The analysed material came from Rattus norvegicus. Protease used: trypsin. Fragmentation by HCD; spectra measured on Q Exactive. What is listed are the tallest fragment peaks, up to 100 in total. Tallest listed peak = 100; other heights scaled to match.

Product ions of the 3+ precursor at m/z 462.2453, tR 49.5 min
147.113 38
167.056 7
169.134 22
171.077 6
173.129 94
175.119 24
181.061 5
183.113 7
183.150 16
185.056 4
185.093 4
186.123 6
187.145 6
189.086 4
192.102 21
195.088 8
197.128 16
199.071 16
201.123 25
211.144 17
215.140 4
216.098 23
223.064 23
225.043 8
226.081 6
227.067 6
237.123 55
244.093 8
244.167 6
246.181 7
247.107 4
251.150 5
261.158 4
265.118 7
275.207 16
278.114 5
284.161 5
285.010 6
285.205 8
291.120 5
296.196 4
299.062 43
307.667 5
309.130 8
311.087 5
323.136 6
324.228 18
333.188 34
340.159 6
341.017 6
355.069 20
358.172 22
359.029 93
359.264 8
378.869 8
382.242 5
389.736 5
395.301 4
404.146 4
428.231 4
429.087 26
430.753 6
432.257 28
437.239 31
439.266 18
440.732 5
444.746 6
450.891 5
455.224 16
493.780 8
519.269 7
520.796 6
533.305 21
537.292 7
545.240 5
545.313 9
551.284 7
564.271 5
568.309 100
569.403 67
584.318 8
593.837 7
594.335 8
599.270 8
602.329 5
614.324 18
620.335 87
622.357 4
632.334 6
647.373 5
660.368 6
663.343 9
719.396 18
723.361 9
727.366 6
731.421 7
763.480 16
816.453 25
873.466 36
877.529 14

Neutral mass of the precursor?
By the relation M = (m/z − 1.00728) × 3, M is 1383.714 Da.

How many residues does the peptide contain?
It contains 12 residues.

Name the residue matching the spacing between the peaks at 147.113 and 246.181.
The gap comes to 99.068. The residue that fits is valine (V), residue mass 99.068.

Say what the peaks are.
- y1, 147.113
- y2, 246.181
- y3, 359.264
- y5, 569.403
- y5^2, 285.205
- y7, 763.480
- y7^2, 382.242
- y8, 877.529
- y8^2, 439.266
- y9^2, 520.796
- b2, 244.093
- y8-17^2, 430.753
- b2-18, 226.081
- b2-17, 227.067
- a2, 216.098

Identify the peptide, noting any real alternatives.
NETYNGHPLLVK
How sure: confident

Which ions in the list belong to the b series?
b2.

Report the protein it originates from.
THO complex subunit 2 (Thoc2, A0A0G2K8V3), residues 529 to 540 (not unique: other genes encoding it, 1).

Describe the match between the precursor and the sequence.
The deviation from the calculated m/z of 462.2455 is -0.4 ppm.

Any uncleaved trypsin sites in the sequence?
None were missed.